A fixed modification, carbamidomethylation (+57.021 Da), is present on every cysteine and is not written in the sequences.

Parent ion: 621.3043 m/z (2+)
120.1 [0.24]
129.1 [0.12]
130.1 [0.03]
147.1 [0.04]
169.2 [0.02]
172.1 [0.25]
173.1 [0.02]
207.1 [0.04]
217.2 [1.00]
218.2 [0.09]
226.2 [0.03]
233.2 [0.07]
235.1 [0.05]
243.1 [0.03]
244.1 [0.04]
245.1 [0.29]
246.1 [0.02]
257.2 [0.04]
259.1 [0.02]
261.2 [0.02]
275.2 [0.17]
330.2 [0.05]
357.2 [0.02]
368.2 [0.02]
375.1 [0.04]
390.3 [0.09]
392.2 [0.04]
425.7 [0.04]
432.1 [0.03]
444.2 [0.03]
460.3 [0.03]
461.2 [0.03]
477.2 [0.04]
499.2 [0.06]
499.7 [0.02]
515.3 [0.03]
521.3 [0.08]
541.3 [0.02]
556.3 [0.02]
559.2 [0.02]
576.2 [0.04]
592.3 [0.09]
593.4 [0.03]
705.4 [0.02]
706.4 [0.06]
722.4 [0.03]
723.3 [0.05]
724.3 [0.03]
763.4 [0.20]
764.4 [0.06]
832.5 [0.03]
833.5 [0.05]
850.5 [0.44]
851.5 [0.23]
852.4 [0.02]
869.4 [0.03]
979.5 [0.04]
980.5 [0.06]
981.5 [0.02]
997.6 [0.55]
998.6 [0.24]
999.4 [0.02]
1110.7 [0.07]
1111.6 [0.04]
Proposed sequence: MLFSGNAMDKK (prob. 0.99)
Calculated mass: 1240.5944 Da
Mass error: -0.3 ppm
Share of listed intensity explained: 75%
Backbone bonds with an ion: 10 of 10
Protein match: ABC transporter domain-containing protein (CHLRE_08g372250v5, A0A2K3DH98)
Position in protein: 550-560
Protein's organism: Chlamydomonas reinhardtii
Precursor neutral mass: 1240.594 Da
Stretches of unproven order: none
Identified fragments:
m/z 147.1: y1
m/z 275.2: y2
m/z 390.3: y3
m/z 521.3: y4
m/z 592.3: y5
m/z 706.4: y6
m/z 763.4: y7
m/z 850.5: y8
m/z 425.7: y8^2
m/z 997.6: y9
m/z 1110.7: y10
m/z 245.1: b2
m/z 392.2: b3
m/z 852.4: b8
m/z 129.1: y1-18
m/z 257.2: y2-18
m/z 833.5: y8-17
m/z 979.5: y9-18
m/z 980.5: y9-17
m/z 217.2: a2
m/z 120.1: immonium F
m/z 593.4: y5 13C
m/z 764.4: y7 13C
m/z 851.5: y8 13C
m/z 981.5: y9-17 13C
m/z 998.6: y9 13C
m/z 1111.6: y10 13C

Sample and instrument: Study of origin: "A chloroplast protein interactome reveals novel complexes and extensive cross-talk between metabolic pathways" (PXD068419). The sample material stems from Chlamydomonas reinhardtii. The sample: material: cells; genotype: expressing Venus-3xFLAG-tagged chloroplast protein; treatment: anti-FLAG affinity purification; medium: TP medium, air bubbling, 150 umol photons m-2 s-1 light; extract: FLAG pull-down eluate, in-gel tryptic digest. The protease used was trypsin. The instrument used was Orbitrap Fusion Lumos. Fragment tolerance: 0.5 m/z.